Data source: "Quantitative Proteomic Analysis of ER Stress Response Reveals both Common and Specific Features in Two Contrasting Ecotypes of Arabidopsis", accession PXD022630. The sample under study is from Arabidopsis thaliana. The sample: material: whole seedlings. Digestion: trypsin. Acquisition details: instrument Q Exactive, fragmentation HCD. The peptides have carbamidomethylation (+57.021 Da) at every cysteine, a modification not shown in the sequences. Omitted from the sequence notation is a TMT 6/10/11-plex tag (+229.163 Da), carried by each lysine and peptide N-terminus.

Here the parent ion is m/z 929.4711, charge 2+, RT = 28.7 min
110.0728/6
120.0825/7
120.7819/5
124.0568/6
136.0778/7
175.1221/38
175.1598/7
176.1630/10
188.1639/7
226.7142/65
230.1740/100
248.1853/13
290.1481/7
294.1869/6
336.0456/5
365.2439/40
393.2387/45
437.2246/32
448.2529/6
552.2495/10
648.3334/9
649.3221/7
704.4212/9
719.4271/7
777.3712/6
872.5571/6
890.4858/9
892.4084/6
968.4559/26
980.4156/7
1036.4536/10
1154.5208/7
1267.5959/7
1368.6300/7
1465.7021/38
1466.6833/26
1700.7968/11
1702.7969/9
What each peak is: 175.1221 y1 +R; 290.1481 y2 +D; 437.2246 y3 +F; 552.2495 y4 +D; 968.4559 y8; 1154.5208 y10 +AD; 1267.5959 y11 +I; 1368.6300 y12 +T; 1465.7021 y13 +P; 393.2387 b1 +Y; 704.4212 b4 +PTI; 890.4858 b6 +AD; 365.2439 a1; 120.0825 Imm-F; 136.0778 Imm-Y; 230.1740 whole tag; 1466.6833 y13 isotope
Putative peptide: YPTIADTSVEDFDR - 99%
Molecular formula: C79[13C]4H125N18[15N]O29
Theoretical neutral mass: 1856.8995 Da
Precursor error: +15.1 ppm
Matched intensity: 66%
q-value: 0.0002
Organism: Arabidopsis thaliana
Precursor neutral mass: 1856.928 Da
Residues the ladder does not order: A5-D6, T7-E10